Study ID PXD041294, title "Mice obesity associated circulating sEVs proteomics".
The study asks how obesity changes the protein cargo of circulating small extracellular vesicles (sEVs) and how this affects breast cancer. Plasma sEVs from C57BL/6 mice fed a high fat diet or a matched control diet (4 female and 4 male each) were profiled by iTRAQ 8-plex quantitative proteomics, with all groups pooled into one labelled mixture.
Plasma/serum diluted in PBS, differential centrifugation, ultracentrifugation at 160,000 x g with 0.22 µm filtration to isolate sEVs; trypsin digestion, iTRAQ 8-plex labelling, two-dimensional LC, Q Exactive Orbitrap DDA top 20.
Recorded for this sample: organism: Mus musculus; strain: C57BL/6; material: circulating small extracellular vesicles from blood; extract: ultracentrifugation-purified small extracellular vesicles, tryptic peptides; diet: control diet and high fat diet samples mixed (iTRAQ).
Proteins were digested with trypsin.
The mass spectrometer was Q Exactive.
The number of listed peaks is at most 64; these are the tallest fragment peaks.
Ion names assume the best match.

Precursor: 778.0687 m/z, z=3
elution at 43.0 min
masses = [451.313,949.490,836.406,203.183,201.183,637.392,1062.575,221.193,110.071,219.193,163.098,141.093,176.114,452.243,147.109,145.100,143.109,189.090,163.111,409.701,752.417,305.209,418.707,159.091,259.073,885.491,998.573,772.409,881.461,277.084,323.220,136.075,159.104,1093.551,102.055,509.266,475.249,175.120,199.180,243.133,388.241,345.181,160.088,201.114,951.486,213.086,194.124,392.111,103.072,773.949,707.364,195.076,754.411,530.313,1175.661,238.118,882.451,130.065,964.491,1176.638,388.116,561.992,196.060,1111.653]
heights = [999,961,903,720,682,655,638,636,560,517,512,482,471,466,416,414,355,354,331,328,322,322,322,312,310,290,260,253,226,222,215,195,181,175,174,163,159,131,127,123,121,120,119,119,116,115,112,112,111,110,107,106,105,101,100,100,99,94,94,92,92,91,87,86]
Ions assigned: 102.06 imm(E); 159.09 imm(W); 305.21 intact tag; 392.11 internal M(+15.99)ED; 451.31 y1; 452.24 b1; 509.27 b2; 637.39 y2; 707.36 b4; 752.42 y3; 772.41 b5-CH4SO; 836.41 b5; 881.46 y4; 885.49 b6-CH4SO; 949.49 b6; 964.49 y5-CH4SO; 998.57 b7-CH4SO; 1062.58 b7; 1111.65 b8-CH4SO; 1175.66 b8
Candidates:
#1 (+304.21)-M(+15.99)GPTELLIEM(+15.99)EDWK(+304.21) - very high, 99%
Theoretical neutral mass: 2331.1952 Da | Matched intensity: 40% | Backbone bonds with an ion: 11 of 13 | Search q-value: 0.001 | Observed mass: 2331.184 Da | Order taken from the database: P3-T4, E9-M10